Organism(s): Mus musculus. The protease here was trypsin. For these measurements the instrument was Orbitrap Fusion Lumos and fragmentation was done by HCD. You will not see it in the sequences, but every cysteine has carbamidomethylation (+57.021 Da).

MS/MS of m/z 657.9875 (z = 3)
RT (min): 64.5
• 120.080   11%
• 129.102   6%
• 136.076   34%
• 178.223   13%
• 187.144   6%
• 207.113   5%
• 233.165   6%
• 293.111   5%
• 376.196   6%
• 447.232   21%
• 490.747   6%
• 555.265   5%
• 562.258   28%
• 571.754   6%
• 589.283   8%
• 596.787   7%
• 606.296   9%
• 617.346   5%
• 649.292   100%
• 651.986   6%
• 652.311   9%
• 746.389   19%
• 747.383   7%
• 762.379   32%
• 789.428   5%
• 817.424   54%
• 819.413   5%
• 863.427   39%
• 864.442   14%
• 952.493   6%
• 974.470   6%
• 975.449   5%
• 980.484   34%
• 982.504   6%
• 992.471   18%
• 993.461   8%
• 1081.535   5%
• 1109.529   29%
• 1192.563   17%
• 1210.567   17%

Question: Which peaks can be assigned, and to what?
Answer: 649.292 = y6 | 817.424 = b7 | 863.427 = y8 | 136.076 = Imm-Y | 980.484 = b8 | 762.379 = y7 | 1109.529 = b9 | 562.258 = y5 | 447.232 = y4 | 746.389 = b6 | 992.471 = y9 | 1210.567 = b10 | 1192.563 = b10-H2O | 120.080 = Imm-F | 652.311 = precursor-NH3+++ | 596.787 = b10-H2O++ | 376.196 = y3 | 651.986 = precursor-H2O+++ | 490.747 = b8++ | 974.470 = y9-H2O | 952.493 = a8 | 789.428 = a7 | 617.346 = b5 | 555.265 = b9++ | 1081.535 = a9 | 975.449 = y9-NH3

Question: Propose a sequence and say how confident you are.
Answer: FREIAEAYETLSDANSR
Conf.: 99%

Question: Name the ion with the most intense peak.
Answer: The peak at m/z 649.292 comes from y6, that is, the last 6 residues (SDANSR), charge 1+.

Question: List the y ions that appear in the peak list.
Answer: y3, y4, y5, y6, y7, y8 and y9.